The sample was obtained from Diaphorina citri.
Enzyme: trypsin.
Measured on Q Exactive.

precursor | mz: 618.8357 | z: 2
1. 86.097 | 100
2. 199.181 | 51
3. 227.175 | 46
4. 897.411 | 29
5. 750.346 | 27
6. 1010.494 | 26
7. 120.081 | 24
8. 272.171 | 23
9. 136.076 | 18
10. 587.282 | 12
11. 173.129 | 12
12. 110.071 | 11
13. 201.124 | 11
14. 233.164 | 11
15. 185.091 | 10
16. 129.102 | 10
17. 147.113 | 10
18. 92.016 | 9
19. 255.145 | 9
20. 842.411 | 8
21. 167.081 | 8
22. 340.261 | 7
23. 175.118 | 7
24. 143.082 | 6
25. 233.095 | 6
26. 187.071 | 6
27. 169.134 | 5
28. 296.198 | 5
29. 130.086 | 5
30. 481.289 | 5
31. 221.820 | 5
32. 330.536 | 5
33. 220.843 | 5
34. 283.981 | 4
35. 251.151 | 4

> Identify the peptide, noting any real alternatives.
LIIFYGEEPR
Estimated confidence: confident

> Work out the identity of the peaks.
y1: 175.118
y2: 272.171
y5: 587.282
y6: 750.346
y7: 897.411
y8: 1010.494
b2: 227.175
b3: 340.261
y2-17: 255.145
a2: 199.181
int(GE): 187.071
Imm-L/I: 86.097
Imm-F: 120.081
Imm-Y: 136.076

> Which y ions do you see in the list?
y1, y2, y5, y6, y7 and y8.